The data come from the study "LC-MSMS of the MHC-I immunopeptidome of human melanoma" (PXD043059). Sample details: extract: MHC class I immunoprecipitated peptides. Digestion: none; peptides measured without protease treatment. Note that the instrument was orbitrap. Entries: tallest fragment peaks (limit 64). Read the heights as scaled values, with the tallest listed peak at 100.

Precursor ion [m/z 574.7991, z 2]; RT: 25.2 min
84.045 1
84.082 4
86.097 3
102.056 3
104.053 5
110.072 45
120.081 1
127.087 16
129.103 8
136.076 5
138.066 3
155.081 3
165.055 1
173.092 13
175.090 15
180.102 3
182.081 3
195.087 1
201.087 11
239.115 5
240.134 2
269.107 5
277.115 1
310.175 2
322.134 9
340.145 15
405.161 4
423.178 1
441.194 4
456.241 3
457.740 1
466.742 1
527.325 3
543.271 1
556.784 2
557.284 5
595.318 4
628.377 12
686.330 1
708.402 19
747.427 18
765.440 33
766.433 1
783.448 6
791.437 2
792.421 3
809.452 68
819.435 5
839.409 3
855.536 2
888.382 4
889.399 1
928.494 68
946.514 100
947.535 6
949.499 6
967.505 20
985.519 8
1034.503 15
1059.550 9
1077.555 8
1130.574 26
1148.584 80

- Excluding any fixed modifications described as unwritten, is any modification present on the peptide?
  Nope.

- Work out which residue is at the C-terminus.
  Tyrosine [Y].

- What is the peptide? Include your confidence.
    AMHTLREKY [99%]

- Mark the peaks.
  946.514 y7, 1148.584 p, 928.494 y7-H2O, 809.452 y6, 110.072 imm(H), 967.505 b8, 708.402 y5, 340.145 b3, 175.090 a2, 1059.550 y8-H2O, 322.134 b3-H2O, 1077.555 y8, 949.499 b8-H2O, 104.053 imm(M), 239.115 int. HT, 269.107 int. MH, 136.076 imm(Y), 84.082 imm(K-NH3), 441.194 b4, 595.318 y4, 527.325 int. LREK, 839.409 b7, 102.056 imm(E), 182.081 y1, 86.097 imm(L/I), 792.421 y6-NH3, 310.175 y2, 791.437 y6-H2O, 423.178 b4-H2O, 84.045 imm(E-H2O)